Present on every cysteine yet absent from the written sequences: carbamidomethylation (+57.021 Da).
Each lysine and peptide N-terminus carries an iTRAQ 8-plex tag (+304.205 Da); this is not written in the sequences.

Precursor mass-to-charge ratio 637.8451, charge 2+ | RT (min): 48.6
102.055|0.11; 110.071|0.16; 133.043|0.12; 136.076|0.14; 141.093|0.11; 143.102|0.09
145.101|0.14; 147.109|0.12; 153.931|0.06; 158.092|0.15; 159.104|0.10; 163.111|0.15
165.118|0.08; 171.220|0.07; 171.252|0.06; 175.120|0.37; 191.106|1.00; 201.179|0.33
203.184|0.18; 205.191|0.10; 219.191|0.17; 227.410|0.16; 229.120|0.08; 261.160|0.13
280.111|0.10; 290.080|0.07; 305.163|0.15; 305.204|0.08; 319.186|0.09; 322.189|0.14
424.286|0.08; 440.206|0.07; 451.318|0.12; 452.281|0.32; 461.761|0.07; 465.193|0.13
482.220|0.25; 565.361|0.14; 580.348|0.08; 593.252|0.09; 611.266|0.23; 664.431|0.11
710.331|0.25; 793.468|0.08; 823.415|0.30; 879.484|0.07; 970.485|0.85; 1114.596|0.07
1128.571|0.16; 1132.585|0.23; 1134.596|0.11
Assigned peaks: 175.120: y1 | 322.189: y2 | 482.220: y3 | 611.266: y4 | 710.331: y5 | 823.415: y6 | 452.281: b1 | 565.361: b2 | 664.431: b3 | 793.468: b4 | 158.092: y1-NH3 | 305.163: y2-NH3 | 465.193: y3-NH3 | 593.252: y4-H2O | 424.286: a1 | 102.055: E immonium | 133.043: C(cam) immonium
Plausible peptides: {"FLVECFR": 0.99}
Modified residues: only the fixed ones
Theoretical neutral mass: 1273.6796 Da
Error: -3.1 ppm
Explained intensity: 35%
Backbone bonds with an ion: 6 of 6
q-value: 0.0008
Residues whose order the peaks leave open: none

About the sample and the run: Species of origin: Capra hircus. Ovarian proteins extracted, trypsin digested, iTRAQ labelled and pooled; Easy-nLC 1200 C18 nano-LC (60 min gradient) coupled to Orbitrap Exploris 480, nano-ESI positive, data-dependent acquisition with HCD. Sample details: strain: Anhui white goat; material: ovary; itraq mix: prepubertal and pubertal ovaries. For digestion, trypsin was used.